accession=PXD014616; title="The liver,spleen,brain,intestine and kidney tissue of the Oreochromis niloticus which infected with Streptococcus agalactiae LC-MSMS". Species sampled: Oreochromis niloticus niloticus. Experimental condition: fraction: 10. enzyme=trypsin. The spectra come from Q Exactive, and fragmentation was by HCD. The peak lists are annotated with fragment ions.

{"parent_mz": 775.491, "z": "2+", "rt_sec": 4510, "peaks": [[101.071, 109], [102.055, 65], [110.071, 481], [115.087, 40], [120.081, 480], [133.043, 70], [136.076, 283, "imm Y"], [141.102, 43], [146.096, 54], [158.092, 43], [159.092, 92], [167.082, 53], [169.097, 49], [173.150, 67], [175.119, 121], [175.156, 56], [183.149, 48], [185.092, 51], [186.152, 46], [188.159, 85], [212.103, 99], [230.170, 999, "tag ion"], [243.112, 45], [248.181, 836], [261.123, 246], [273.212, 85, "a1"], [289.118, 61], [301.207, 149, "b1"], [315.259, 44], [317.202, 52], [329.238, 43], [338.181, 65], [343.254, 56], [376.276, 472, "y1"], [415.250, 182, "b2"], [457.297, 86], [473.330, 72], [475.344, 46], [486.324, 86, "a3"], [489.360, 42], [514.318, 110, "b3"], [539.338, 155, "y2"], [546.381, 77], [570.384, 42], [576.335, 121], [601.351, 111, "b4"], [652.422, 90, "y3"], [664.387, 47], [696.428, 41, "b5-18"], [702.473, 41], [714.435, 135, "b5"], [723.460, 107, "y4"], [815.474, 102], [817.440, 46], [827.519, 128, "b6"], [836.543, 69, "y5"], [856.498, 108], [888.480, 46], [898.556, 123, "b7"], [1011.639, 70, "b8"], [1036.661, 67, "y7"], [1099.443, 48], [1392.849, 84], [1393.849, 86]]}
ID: (tmt)-ANVSLLALYK(tmt), near certain, 99%
Mods: a TMT 6/10/11-plex tag on the N-terminus and a TMT 6/10/11-plex tag on K10
Cleavages seen: 9 of 9
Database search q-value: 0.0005
Source protein: Small ribosomal subunit protein uS12 (RPS23, A0A669FAG9)
Location: 144-153
Measured neutral mass: 1548.967 Da